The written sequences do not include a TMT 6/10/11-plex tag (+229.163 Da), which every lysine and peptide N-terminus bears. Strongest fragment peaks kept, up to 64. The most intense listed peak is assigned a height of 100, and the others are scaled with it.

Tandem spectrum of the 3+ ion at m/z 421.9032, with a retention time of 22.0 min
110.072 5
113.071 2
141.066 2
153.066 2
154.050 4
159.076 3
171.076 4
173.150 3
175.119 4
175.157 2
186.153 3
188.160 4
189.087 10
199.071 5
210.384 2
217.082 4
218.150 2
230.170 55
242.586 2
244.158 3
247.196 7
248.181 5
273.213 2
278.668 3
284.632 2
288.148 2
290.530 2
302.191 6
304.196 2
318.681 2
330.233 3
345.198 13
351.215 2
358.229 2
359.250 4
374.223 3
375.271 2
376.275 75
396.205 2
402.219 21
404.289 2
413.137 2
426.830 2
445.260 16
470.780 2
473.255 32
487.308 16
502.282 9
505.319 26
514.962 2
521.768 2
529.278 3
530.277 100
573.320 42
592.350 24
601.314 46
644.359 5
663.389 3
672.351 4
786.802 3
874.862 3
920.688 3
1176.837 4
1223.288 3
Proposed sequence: DGAGAASEK
Certainty: near certain, 99%
Other possibilities: none in contention
PTMs: only the fixed ones | Monoisotopic mass: 1262.6872 Da | Error: +0.4 ppm | Explained intensity: 82% | Bonds covered: 8 of 8 | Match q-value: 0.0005 | Order not fixed by the main ion series: none
Peak identities: 141.066 is int(AS-H2O), 159.076 is int(AS), 189.087 is int(SE-CO), 199.071 is int(SE-H2O), 217.082 is int(SE), 230.170 is cleaved tag, 244.158 is y2-H2O++, 345.198 is b1, 359.250 is y1-NH3, 374.223 is a2, 376.275 is y1, 402.219 is b2, 445.260 is a3, 473.255 is b3, 487.308 is y2-H2O, 502.282 is a4, 505.319 is y2, 530.277 is b4, 573.320 is a5, 592.350 is y3, 601.314 is b5, 644.359 is a6, 663.389 is y4, 672.351 is b6

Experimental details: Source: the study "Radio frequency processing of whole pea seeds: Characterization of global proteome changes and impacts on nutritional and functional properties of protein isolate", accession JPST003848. The analysed material came from Lathyrus oleraceus subsp. oleraceus. Recorded for this sample: material: seed protein isolate. The proteins were cleaved with trypsin. Instrument: Q Exactive (fragmentation by HCD).